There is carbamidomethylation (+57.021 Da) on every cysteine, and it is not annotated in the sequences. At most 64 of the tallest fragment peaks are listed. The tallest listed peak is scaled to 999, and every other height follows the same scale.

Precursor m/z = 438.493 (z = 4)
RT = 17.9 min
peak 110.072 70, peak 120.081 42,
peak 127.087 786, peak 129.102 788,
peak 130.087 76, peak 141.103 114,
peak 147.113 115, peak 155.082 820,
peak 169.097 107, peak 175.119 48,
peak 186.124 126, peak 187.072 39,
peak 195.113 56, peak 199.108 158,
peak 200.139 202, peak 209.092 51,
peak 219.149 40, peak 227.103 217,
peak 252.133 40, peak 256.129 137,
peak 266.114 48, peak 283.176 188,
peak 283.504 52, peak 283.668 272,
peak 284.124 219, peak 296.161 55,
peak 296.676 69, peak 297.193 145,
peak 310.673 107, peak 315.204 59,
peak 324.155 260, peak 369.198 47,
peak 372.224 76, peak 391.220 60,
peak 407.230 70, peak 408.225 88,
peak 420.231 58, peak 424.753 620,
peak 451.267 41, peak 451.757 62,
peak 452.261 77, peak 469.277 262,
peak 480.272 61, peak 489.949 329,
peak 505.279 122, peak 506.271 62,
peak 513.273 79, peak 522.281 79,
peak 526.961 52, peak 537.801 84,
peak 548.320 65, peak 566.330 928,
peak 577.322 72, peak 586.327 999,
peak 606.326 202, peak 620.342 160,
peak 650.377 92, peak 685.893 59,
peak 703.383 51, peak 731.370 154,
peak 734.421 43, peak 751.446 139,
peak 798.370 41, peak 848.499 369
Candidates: {"GPEPAKPPEPGKPPGPAK": 0.99}
Molecular formula: C80H127N21O23
Calculated mass: 1749.9414 Da
Share of listed intensity explained: 86%
Assignments: a2 (127.087); y1-H2O (129.102); y1-NH3 (130.087); internal PA-CO (141.103); y1 (147.113); b2 (155.082); internal PA (169.097); internal GK (186.124); internal PP (195.113); internal PE-CO (199.108); y2-H2O (200.139); internal PE-H2O (209.092); internal PE (227.103); internal PPG (252.133); a3 (256.129); b3-H2O (266.114); internal PGK (283.176); y9+++ (283.504); y6++ (283.668); b3 (284.124); y3-H2O (297.193); y3 (315.204); internal PEP (324.155); y4 (372.224); y12+++ (391.220); y9++ (424.753); y5 (469.277); y10-H2O++ (480.272); y15+++ (489.949); y11++ (537.801); y6 (566.330); y12-H2O++ (577.322); y12++ (586.327); internal PPEPGK (606.326); internal PEPAKP (620.342); y13++ (650.377); y14++ (685.893); y15++ (734.421); y8 (751.446); y9 (848.499)

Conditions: Conditions of this sample: run type: standard. Acquired with HCD fragmentation. The peptides are synthetic standards.